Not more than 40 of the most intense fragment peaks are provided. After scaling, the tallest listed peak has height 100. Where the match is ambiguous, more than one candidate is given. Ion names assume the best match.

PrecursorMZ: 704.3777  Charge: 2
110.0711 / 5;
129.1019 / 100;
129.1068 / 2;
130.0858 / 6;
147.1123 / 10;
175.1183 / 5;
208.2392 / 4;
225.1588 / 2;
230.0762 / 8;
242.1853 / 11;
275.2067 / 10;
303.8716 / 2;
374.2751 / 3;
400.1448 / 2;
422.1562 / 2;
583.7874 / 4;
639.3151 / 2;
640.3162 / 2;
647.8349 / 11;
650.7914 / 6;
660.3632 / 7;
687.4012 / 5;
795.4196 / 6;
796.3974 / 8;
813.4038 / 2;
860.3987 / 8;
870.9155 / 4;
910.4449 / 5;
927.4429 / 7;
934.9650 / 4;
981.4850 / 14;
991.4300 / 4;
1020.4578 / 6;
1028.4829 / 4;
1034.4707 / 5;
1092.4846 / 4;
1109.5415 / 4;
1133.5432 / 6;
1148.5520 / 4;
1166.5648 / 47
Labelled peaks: 129.1019 -> y1-H2O, 130.0858 -> y1-NH3, 147.1123 -> y1, 225.1588 -> b2-NH3, 242.1853 -> b2, 275.2067 -> y2, 374.2751 -> y3, 422.1562 -> internal YEE, 583.7874 -> y10^2, 639.3151 -> y11-NH3^2, 647.8349 -> y11^2, 795.4196 -> y6, 910.4449 -> y7, 981.4850 -> y8, 1034.4707 -> b9, 1109.5415 -> y9, 1133.5432 -> b10, 1148.5520 -> y10-H2O, 1166.5648 -> y10
Proposed peptide: LKGQADYEEVKK (99%)
Theoretical neutral mass: 1406.7405 Da
Mass error: +0.2 ppm
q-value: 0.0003
From protein: Homeobox protein cut-like 1 (CUX1, P39880)
Location: 345-356
Organism: Homo sapiens
Measured neutral mass: 1406.741 Da

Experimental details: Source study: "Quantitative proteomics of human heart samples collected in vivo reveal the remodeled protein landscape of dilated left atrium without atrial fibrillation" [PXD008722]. This one is from Homo sapiens. Experimental condition: material: right atrium biopsy; clinical group: mitral valve regurgitation; fraction: 12. The proteins had been digested by trypsin. Instrument: Q Exactive, HCD.